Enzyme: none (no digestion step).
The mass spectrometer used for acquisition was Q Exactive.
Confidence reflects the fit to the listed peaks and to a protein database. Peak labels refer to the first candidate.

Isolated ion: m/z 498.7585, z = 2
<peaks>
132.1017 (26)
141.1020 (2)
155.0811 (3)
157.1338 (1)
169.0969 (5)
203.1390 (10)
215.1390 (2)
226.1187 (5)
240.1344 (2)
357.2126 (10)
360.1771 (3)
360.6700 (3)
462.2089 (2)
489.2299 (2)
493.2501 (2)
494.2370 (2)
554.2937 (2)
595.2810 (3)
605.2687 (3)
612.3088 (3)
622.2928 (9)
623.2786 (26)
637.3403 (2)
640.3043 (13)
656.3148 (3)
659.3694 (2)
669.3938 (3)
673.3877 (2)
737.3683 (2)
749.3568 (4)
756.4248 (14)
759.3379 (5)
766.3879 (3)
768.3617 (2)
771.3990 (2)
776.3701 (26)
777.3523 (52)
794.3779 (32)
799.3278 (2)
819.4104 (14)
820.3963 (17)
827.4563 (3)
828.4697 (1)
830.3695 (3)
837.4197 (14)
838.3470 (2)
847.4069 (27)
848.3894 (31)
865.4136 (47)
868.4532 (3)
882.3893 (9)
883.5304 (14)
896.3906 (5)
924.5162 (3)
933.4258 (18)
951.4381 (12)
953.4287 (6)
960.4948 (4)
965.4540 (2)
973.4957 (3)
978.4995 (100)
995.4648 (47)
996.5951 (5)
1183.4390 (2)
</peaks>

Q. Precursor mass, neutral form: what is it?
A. A neutral mass of 995.502 Da follows from (m/z − 1.00728) × 2.

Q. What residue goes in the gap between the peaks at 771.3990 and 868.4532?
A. The step is 97.0542; proline (P) has residue mass 97.0528 and matches it.

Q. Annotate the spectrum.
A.
  132.10 y1 +L
  203.14 y2 +A
  357.21 y4 +PG
  771.40 y7 +REE
  868.45 y8 +P
  226.12 b2 +QP
  640.30 b5 +REE
  794.38 b7 +PG
  865.41 b8 +A
  493.25 b4-H2O
  494.24 b4-NH3
  622.29 b5-H2O
  623.28 b5-NH3
  360.18 b6-H2O^2
  360.67 b6-NH3^2
  776.37 b7-H2O
  777.35 b7-NH3
  847.41 b8-H2O
  848.39 b8-NH3
  612.31 a5
  766.39 a7
  837.42 a8
  155.08 internal PG

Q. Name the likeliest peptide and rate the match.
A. QPREEPGAL
Conf.: 99%

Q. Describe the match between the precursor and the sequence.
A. The computed m/z is 498.7591; the error is therefore -1.2 ppm.